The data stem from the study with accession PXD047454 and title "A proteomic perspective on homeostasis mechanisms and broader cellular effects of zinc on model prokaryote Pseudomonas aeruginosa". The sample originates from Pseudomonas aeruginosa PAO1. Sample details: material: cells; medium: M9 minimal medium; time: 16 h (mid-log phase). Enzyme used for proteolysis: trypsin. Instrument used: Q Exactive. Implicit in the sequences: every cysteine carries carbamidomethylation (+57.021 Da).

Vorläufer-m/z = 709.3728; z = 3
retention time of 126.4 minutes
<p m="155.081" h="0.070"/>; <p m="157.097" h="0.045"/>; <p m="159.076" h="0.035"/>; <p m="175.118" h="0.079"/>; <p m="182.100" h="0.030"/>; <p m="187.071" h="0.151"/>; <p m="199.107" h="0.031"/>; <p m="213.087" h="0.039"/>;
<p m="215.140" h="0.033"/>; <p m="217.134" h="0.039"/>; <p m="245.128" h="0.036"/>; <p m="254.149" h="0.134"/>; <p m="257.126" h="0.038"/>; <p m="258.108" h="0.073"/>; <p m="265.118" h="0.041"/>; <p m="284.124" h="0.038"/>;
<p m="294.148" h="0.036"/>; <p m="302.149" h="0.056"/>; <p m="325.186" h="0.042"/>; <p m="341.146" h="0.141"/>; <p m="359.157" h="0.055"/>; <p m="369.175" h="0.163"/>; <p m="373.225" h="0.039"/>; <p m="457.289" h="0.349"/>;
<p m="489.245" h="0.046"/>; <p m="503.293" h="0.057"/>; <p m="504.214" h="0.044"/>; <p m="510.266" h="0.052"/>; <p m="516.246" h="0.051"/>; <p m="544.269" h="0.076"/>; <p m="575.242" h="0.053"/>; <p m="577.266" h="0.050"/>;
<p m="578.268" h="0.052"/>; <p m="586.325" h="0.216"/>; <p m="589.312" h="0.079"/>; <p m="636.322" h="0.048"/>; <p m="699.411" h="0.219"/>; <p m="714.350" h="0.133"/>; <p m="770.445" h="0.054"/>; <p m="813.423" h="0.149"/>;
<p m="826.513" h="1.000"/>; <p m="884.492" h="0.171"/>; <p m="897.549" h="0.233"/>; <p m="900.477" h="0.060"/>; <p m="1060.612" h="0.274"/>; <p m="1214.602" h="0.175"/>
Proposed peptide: PGVANAFGVVGSDANAIEPGKR (almost certain)
Calculated mass: 2125.0916 Da
Explained intensity: 39%
Bonds covered: 13 of 21
From protein: Glutathione hydrolase proenzyme (ggt, Q9I406)
Neutral mass: 2125.097 Da
Order taken from the database: P1-G2, N5-A6, F7-G8, G11-A14, P19-K21
Annotated peaks:
<p m="155.081" h="0.070"/> b2; <p m="157.097" h="0.045"/> ?; <p m="159.076" h="0.035"/> ?; <p m="175.118" h="0.079"/> y1; <p m="182.100" h="0.030"/> ?; <p m="187.071" h="0.151"/> ?; <p m="199.107" h="0.031"/> ?; <p m="213.087" h="0.039"/> ?;
<p m="215.140" h="0.033"/> ?; <p m="217.134" h="0.039"/> ?; <p m="245.128" h="0.036"/> ?; <p m="254.149" h="0.134"/> b3; <p m="257.126" h="0.038"/> int ANA; <p m="258.108" h="0.073"/> ?; <p m="265.118" h="0.041"/> ?; <p m="284.124" h="0.038"/> int EPG;
<p m="294.148" h="0.036"/> ?; <p m="302.149" h="0.056"/> ?; <p m="325.186" h="0.042"/> b4; <p m="341.146" h="0.141"/> ?; <p m="359.157" h="0.055"/> int VGSD; <p m="369.175" h="0.163"/> ?; <p m="373.225" h="0.039"/> ?; <p m="457.289" h="0.349"/> y4;
<p m="489.245" h="0.046"/> ?; <p m="503.293" h="0.057"/> ?; <p m="504.214" h="0.044"/> ?; <p m="510.266" h="0.052"/> b6; <p m="516.246" h="0.051"/> ?; <p m="544.269" h="0.076"/> ?; <p m="575.242" h="0.053"/> ?; <p m="577.266" h="0.050"/> ?;
<p m="578.268" h="0.052"/> ?; <p m="586.325" h="0.216"/> y5; <p m="589.312" h="0.079"/> ?; <p m="636.322" h="0.048"/> ?; <p m="699.411" h="0.219"/> y6; <p m="714.350" h="0.133"/> b8; <p m="770.445" h="0.054"/> y7; <p m="813.423" h="0.149"/> b9;
<p m="826.513" h="1.000"/> ?; <p m="884.492" h="0.171"/> y8; <p m="897.549" h="0.233"/> ?; <p m="900.477" h="0.060"/> ?; <p m="1060.612" h="0.274"/> ?; <p m="1214.602" h="0.175"/> y12